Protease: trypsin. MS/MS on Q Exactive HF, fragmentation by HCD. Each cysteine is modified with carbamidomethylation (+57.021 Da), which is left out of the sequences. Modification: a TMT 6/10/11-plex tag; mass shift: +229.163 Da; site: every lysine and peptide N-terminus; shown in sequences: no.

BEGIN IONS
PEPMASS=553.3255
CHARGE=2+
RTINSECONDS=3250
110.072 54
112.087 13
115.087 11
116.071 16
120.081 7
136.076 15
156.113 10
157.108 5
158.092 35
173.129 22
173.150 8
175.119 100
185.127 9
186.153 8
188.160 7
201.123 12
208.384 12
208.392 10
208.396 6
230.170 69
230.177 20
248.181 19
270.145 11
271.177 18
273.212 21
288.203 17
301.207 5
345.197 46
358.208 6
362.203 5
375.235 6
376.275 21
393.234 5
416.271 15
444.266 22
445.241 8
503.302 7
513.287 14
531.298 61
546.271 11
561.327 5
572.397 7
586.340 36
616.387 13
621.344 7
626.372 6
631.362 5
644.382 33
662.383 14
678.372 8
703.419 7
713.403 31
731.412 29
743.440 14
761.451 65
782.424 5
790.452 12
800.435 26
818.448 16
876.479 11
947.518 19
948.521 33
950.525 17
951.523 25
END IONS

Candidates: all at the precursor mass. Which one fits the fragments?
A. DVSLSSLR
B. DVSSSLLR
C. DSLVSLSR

A: DVSLSSLR. How many b and y ions does each candidate match? 11 for A, 8 for B and 7 for C.

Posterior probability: 0.99
Assignments: imm. R-NH3 at 112.087, y1-H2O at 157.108, y1-NH3 at 158.092, internal SL-CO at 173.129, y1 at 175.119, internal SL at 201.123, cleaved tag at 230.170, y2-NH3 at 271.177, y2 at 288.203, b1 at 345.197, y3-NH3 at 358.208, y3 at 375.235, a2 at 416.271, b2 at 444.266, y4-NH3 at 445.241, a3 at 503.302, b3-H2O at 513.287, b3 at 531.298, a4 at 616.387, b4-H2O at 626.372, b4 at 644.382, y6 at 662.383, a5 at 703.419, b5-H2O at 713.403, b5 at 731.412, y7-H2O at 743.440, y7 at 761.451, a6 at 790.452, b6-H2O at 800.435, b6 at 818.448